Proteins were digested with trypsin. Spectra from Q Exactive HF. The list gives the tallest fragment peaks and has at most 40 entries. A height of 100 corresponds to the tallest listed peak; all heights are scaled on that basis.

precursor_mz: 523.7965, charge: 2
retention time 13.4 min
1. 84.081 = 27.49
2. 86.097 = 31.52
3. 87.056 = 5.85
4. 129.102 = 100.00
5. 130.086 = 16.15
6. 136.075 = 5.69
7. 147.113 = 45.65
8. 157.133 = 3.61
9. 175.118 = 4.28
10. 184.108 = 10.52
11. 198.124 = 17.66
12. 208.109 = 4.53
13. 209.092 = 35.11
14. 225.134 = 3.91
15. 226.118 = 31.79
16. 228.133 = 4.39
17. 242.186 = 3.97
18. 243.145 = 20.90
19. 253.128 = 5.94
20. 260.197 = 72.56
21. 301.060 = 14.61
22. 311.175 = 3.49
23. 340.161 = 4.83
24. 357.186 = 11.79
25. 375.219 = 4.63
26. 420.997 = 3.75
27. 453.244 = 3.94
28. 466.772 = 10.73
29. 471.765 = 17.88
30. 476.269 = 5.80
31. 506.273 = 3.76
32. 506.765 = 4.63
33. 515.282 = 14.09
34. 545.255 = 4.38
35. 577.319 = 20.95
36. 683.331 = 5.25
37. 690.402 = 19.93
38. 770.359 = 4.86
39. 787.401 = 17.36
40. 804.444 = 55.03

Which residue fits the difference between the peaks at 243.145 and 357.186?
The separation is 114.041, consistent with asparagine (N) at residue mass 114.043.

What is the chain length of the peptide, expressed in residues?
Length: 9 residues.

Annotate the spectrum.
147.113 → y1
260.197 → y2
375.219 → y3
476.269 → y4
577.319 → y5
690.402 → y6
804.444 → y7
466.772 → y8++
243.145 → b2
357.186 → b3
787.401 → b7
129.102 → y1-H2O
130.086 → y1-NH3
242.186 → y2-H2O
225.134 → b2-H2O
226.118 → b2-NH3
340.161 → b3-NH3
453.244 → b4-NH3
770.359 → b7-NH3
87.056 → a1
515.282 → parent-NH3++
228.133 → internal NI
84.081 → Imm-K-NH3
86.097 → Imm-L/I

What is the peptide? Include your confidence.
{"NKNITTDIK": "secure"}

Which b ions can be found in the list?
b2, b3 and b7.

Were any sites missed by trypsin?
Number missed: 1, directly after K2.

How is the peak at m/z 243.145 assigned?
Identity of m/z 243.145: b2 - the first 2 residues (NK), charge 1+.